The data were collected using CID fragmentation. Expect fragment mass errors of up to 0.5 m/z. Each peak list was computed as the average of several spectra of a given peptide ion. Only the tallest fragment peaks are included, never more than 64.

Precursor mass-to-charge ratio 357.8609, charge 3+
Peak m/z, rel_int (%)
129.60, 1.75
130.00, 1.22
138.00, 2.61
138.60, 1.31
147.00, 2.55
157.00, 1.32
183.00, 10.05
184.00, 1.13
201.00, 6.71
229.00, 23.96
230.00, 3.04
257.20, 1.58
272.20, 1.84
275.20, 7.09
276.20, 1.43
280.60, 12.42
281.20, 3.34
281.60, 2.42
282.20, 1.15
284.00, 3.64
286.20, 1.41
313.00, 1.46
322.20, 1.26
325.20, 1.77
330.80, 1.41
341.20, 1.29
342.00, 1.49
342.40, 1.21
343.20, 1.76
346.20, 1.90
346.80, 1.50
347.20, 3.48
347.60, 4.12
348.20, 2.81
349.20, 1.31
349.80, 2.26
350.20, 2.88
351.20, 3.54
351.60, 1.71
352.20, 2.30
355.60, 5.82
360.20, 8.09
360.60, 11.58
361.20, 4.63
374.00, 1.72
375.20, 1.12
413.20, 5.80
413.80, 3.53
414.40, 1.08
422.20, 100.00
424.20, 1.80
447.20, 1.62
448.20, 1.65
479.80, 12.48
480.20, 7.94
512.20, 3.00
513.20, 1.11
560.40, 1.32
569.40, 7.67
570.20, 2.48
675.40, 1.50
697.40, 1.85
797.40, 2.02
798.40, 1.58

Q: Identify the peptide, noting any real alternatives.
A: IDPADLGDKK
Posterior probability: 99%

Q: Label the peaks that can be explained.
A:
422.20 → y8++
229.00 → b2
479.80 → y9++
280.60 → y5++
275.20 → y2
201.00 → a2
512.20 → b5
147.00 → y1
797.40 → b8
513.20 → b5 13C